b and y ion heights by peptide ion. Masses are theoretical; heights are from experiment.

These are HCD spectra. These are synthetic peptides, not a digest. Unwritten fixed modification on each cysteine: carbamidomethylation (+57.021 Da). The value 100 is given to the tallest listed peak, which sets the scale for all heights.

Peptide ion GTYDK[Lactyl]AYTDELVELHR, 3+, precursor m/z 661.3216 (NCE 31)
159.0764 = 37 <b2>
175.1190 = 62 <y1>
213.1346 = 4 <y3(2+)>
277.6559 = 4 <y4(2+)>
312.1779 = 45 <y2>
319.1450 = 9 <b5(2+)>
327.1901 = 8 <y5(2+)>
425.2619 = 54 <y3>
437.1667 = 6 <b4>
448.2534 = 23 <y7(2+)>
505.7669 = 3 <y8(2+)>
554.3045 = 90 <y4>
556.2908 = 12 <y9(2+)>
637.2828 = 14 <b5>
637.8224 = 19 <y10(2+)>
653.3729 = 100 <y5>
673.3409 = 13 <y11(2+)>
708.3199 = 5 <b6>
766.4570 = 35 <y6>
773.3990 = 8 <y12(2+)>
830.9125 = 13 <y13(2+)>
871.3832 = 1 <b7>
895.4996 = 26 <y7>
912.4442 = 16 <y14(2+)>
972.4309 = 1 <b8>
1010.5266 = 35 <y8>
1111.5742 = 40 <y9>
1216.5005 = 1 <b10>
1274.6376 = 35 <y10>
1329.5845 = 2 <b11>
1345.6747 = 18 <y11>

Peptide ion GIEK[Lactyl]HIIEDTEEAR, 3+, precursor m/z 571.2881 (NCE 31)
171.1128 = 68 <b2>
175.1190 = 100 <y1>
188.1030 = 3 <y3(2+)>
246.1561 = 56 <y2>
300.1554 = 24 <b3>
319.1689 = 5 <b5(2+)>
360.6616 = 5 <y6(2+)>
375.1987 = 38 <y3>
375.7109 = 10 <b6(2+)>
496.7742 = 9 <b8(2+)>
504.2412 = 34 <y4>
605.2889 = 33 <y5>
606.7964 = 24 <y10(2+)>
637.3304 = 28 <b5>
706.8544 = 19 <y11(2+)>
720.3159 = 68 <y6>
750.4145 = 52 <b6>
771.3757 = 60 <y12(2+)>
849.3585 = 86 <y7>
863.4985 = 14 <b7>
962.4425 = 79 <y8>
1075.5266 = 25 <y9>
1107.5681 = 3 <b9>

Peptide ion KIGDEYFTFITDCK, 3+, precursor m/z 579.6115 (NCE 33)
147.1128 = 23 <y1>
242.1863 = 2 <b2>
307.1435 = 98 <y2>
318.6547 = 2 <y5(2+)>
392.1889 = 3 <y6(2+)>
414.2347 = 6 <b4>
422.1704 = 31 <y3>
477.7320 = 5 <b8(2+)>
516.2469 = 2 <y8(2+)>
523.2181 = 100 <y4>
543.2773 = 17 <b5>
636.3021 = 64 <y5>
706.3406 = 51 <b6>
783.3705 = 38 <y6>
853.4091 = 28 <b7>
884.4182 = 26 <y7>
954.4567 = 19 <b8>
1031.4867 = 3 <y8>
1101.5251 = 15 <b9>